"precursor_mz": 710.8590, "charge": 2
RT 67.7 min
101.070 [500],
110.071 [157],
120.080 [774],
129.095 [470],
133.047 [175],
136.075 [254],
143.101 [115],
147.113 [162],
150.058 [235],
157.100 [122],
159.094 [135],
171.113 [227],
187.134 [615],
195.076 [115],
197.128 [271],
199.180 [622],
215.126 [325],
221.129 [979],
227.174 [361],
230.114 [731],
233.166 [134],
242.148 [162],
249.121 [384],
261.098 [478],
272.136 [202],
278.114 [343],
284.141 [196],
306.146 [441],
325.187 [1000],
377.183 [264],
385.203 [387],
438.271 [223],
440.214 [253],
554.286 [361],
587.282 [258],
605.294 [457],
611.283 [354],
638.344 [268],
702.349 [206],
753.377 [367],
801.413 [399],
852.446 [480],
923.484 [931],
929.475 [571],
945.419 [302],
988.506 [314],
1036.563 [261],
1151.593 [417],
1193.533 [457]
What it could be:
* TFGALDPVQITQM - near certain, 99%
Monoisotopic mass: 1419.7068 Da; Mass error: -2.4 ppm; Backbone bonds with an ion: 9 of 12; Neutral mass: 1419.703 Da
Ion assignments: y1 at 150.058, y2 at 278.114, b2 at 249.121, b3 at 306.146, b4 at 377.183, b6 at 605.294, b7 at 702.349, b8 at 801.413, b9 at 929.475, b6-H2O at 587.282, a2 at 221.129, internal PVQ at 325.187, internal PVQI at 438.271, internal DPVQ at 440.214, imm(Q) at 101.070, imm(F) at 120.080

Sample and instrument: The protein sample was treated with trypsin for digestion.